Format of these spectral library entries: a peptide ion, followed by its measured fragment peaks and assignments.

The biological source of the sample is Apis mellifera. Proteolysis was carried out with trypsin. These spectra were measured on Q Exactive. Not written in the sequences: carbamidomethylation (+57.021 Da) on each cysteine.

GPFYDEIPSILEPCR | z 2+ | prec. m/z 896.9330
120.081	43	imm F
127.087	51	a2
136.076	13	imm Y
155.081	96	b2
175.119	18	y1
217.134	31	internal-PF-CO
245.128	29	internal-PF
274.154	29	a3
279.097	12	internal-YD
303.153	10	?
324.191	14	?
370.213	13	?
371.167	10	?
395.229	14	?
408.143	16	?
408.189	20	internal-PFY
415.176	55	y3-NH3
432.202	146	y3
437.218	43	a4
451.230	10	?
465.214	12	b4
498.271	11	?
523.218	48	internal-PFYD
534.230	22	?
540.306	18	internal-PSILE
561.243	21	y4
562.233	20	b5-H2O
580.240	31	b5
648.304	19	?
674.330	48	y5
681.288	13	a6
691.270	10	b6-H2O
709.283	14	b6
777.351	22	?
794.367	29	a7
804.359	14	b7-H2O
822.361	13	b7
874.450	34	y7
953.488	18	y8-H2O
954.476	31	y8-NH3
971.497	999	y8
1084.581	118	y9
1213.623	109	y10
1328.651	168	y11
1491.718	92	y12
1493.711	15	?
1638.782	25	y13
Confidence: near certain

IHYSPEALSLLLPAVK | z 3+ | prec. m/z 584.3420
110.071	539	imm H
115.087	93	?
120.081	969	?
129.102	535	y1-H2O
130.086	258	y1-NH3
130.490	58	?
133.086	640	?
136.076	685	imm Y
141.101	80	?
147.113	220	y1
157.096	80	?
159.091	159	?
166.061	85	?
169.097	392	?
169.133	245	?
170.058	80	?
173.128	155	?
175.119	312	?
177.112	153	?
183.149	128	?
197.129	86	?
199.180	97	?
201.123	281	?
215.139	100	?
226.118	100	?
233.094	86	?
233.165	109	?
234.123	88	?
240.273	74	?
242.153	105	?
243.132	158	?
244.165	106	?
246.181	150	y2
251.151	140	b2
260.196	105	?
262.151	119	?
268.164	102	internal-PAV
318.789	73	?
380.293	815	?
398.304	777	?
414.215	95	b3
414.272	919	y4
416.315	999	?
527.355	114	y5
547.354	225	?
565.366	189	?
640.436	405	y6
696.290	129	?
708.673	140	?
727.334	189	b6
798.378	487	b7
840.544	153	y8
854.433	108	?
946.484	122	?
980.486	136	b9-H2O
Confidence: near certain

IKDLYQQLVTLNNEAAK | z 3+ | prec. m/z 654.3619
110.071	88	?
120.081	92	?
129.102	333	y1-H2O
136.076	536	imm Y
147.113	105	y1
159.092	69	?
169.133	79	?
173.128	158	?
175.118	90	?
183.149	61	?
187.144	136	internal-TL-CO
197.128	83	internal-TL-H2O
200.372	287	?
201.123	184	y2-NH3
215.138	72	internal-TL
218.149	63	y2
229.093	36	internal-NN
237.122	205	?
240.098	35	?
244.093	36	internal-NE
257.124	41	internal-QQ
265.117	65	?
268.165	37	?
289.186	110	y3
292.128	79	internal-YQ
307.142	37	?
338.182	39	?
353.181	37	?
358.133	80	internal-NNE
385.206	59	?
397.206	152	?
418.229	38	y4
445.242	76	b7^2+
484.325	35	?
510.288	115	?
520.268	43	?
532.272	57	y5
548.272	37	?
555.358	49	?
579.308	45	?
580.322	49	?
591.289	103	?
646.313	514	y6
670.318	59	?
690.354	66	?
739.391	52	?
743.372	178	?
751.485	271	?
759.397	242	y7
761.401	99	?
769.374	50	?
776.389	90	?
795.405	47	?
808.410	48	?
843.411	36	y8-NH3
860.446	999	y8
889.477	266	b7
925.467	45	?
959.514	327	y9
1002.555	53	b8
1038.565	34	?
1072.590	52	y10
1250.609	172	?
1305.733	103	?
Confidence: near certain

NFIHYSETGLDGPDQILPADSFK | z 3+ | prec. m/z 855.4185
110.072	100	imm H
120.081	185	imm F
129.102	99	y1-H2O
136.076	110	imm Y
147.113	58	y1
169.135	26	?
175.120	60	?
183.149	30	internal-LP-CO
190.051	28	?
197.128	31	?
199.181	56	internal-IL-CO
201.123	25	?
211.145	27	internal-LP
213.087	50	internal-PD
227.176	37	internal-IL
237.587	26	?
244.167	48	?
261.160	34	internal-FI
270.108	47	internal-DGP
274.122	31	?
284.125	35	internal-PAD
286.141	28	internal-GLD
294.179	33	y2
324.226	66	internal-ILP
341.146	102	internal-PDQ
381.213	58	y3
385.132	30	internal-DGPD
496.238	42	y4
512.261	64	b4
555.874	34	?
567.276	37	y5
646.303	41	?
664.328	827	y6
675.325	69	b5
708.750	52	?
759.400	42	y7-H2O
762.355	39	b6
777.411	386	y7
829.494	71	?
837.426	999	y16^2+
838.409	174	?
846.409	53	?
877.461	50	?
890.492	149	y8
976.562	270	?
1009.505	68	?
1050.490	50	?
1075.625	64	?
1092.550	52	?
1162.623	180	?
1163.570	82	?
1277.565	65	b11
1334.596	69	b12
1483.738	71	?
Confidence: near certain